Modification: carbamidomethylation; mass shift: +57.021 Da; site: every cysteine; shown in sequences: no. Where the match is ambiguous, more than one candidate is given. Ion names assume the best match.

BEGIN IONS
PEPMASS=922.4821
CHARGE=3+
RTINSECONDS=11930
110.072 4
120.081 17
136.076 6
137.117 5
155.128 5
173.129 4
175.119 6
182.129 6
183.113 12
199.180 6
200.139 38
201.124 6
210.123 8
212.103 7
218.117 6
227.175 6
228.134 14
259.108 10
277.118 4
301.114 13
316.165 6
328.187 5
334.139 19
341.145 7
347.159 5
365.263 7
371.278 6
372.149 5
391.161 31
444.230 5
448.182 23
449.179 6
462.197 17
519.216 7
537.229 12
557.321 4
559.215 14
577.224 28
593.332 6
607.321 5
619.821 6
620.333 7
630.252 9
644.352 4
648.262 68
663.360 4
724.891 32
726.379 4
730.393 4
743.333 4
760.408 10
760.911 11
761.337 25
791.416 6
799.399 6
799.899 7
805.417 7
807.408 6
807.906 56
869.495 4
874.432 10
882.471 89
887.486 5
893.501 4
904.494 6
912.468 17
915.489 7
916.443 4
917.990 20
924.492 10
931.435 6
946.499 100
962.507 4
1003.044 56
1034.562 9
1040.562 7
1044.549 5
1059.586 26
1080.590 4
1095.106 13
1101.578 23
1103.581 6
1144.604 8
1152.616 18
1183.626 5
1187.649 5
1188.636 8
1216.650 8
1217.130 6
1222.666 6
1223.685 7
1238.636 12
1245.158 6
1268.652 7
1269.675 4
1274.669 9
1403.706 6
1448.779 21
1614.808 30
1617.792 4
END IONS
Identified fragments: y1 (175.119) | y5 (593.332) | y6 (730.393) | y10 (1044.549) | y11 (1101.578) | y12 (1238.636) | y12 2+ (619.821) | y14 (1448.779) | y14 2+ (724.891) | y15 2+ (760.408) | y17 2+ (882.471) | y18 2+ (917.990) | y19 2+ (946.499) | y20 2+ (1003.044) | y21 2+ (1059.586) | y22 2+ (1095.106) | y23 2+ (1152.616) | y25 2+ (1216.650) | y26 2+ (1245.158) | b2 (277.118) | b3 (334.139) | b4 (391.161) | b5 (462.197) | b6 (577.224) | b7 (648.262) | b8 (761.337) | b9 (874.432) | b2-H2O (259.108) | b6-H2O (559.215) | b7-H2O (630.252) | b8-H2O (743.333) | int. SL-CO (173.129) | int. SL-H2O (183.113) | int. LL-CO (199.180) | int. SL (201.124) | int. LL (227.175) | int. GGAD (301.114) | int. APF (316.165) | int. PFAPLH (663.360) | imm. H (110.072) | imm. F (120.081) | imm. Y (136.076) | y15 2+ 13C (760.911)
Hits:
#1 [+42.0106]-SFGGADALLGAPFAPLHGGGSLHYALAR	99%
Chemical formula: C127H189N35O35
Monoisotopic mass: 2764.4085 Da
Intensity explained: 62%
Cleavages seen: 18 of 27
Organism: Homo sapiens
Stretches of unproven order: S1-F2, P12-F13, P15-L16, G19-L22, Y24-A27

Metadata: Material from Homo sapiens was analysed. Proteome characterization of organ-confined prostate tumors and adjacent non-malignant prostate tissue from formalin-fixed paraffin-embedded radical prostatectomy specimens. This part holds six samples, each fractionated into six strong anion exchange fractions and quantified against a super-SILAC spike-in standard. Conditions of this sample: material: prostate tissue, FFPE radical prostatectomy; extract: whole cell protein extract, FASP digest; method: super-SILAC spike-in, SAX fractionation, Q Exactive. Peptides were fragmented with HCD.